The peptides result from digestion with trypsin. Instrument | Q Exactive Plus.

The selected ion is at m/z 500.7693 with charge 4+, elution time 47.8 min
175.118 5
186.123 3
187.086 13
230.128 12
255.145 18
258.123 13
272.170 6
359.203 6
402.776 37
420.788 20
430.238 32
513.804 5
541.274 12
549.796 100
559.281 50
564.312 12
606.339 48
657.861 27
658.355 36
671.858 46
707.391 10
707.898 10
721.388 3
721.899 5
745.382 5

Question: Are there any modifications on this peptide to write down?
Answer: No, none to report.

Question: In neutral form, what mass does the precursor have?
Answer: Multiplying (m/z − 1.00728) by 4 gives a neutral mass of 1999.048 Da.

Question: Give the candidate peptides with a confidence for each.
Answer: RVPVFRPMDLMVEASPR (prob. 99%)

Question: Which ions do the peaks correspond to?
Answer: [(175.118, "y1"), (255.145, "y2-NH3"), (272.170, "y2"), (359.203, "y3"), (430.238, "y4"), (541.274, "y5-H2O"), (549.796, "b9²⁺"), (559.281, "y5"), (606.339, "b10²⁺"), (658.355, "y6"), (671.858, "b11²⁺"), (721.388, "b12²⁺")]

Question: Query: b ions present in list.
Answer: b9, b10, b11 and b12.